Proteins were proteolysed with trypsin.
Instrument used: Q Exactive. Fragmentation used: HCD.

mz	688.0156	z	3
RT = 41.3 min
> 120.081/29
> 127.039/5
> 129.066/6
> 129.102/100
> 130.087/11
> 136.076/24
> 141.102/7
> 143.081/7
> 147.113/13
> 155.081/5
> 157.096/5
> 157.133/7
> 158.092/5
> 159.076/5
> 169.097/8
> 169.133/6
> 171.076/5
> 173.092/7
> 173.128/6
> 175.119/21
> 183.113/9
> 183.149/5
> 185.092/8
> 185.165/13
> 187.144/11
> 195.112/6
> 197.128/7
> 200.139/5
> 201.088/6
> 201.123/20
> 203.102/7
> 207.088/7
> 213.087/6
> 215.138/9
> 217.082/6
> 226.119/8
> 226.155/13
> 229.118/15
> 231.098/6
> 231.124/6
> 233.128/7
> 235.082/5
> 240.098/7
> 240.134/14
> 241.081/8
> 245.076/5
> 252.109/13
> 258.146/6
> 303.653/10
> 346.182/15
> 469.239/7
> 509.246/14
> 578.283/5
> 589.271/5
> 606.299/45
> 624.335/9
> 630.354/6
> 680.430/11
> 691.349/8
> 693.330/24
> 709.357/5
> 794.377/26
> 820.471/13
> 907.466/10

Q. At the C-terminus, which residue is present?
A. That is arginine (R).

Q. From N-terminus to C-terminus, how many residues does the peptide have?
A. It has 19 residues.

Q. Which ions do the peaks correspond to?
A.
y1 +R	175.12
y4 +GGG	346.18
y5 +Y	509.25
y6 +P	606.30
y6^2	303.65
y7 +S	693.33
y8 +T	794.38
y9 +L	907.47
b2 +LD	229.12
b6	709.36
b8^2 +ID	469.24
y1-17	158.09
y6-17	589.27
b6-18	691.35
a2	201.12
imm F	120.08
imm Y	136.08

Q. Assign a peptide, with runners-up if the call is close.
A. LDSQKHIDFALTSPYGGGR
Confidence in the match: confident

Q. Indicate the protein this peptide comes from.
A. 40S ribosomal protein S9 (AFUA_3G06970, Q4WWT2, Aspergillus fumigatus), residues 194 to 212.

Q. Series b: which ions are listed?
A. b2, b6 and b8.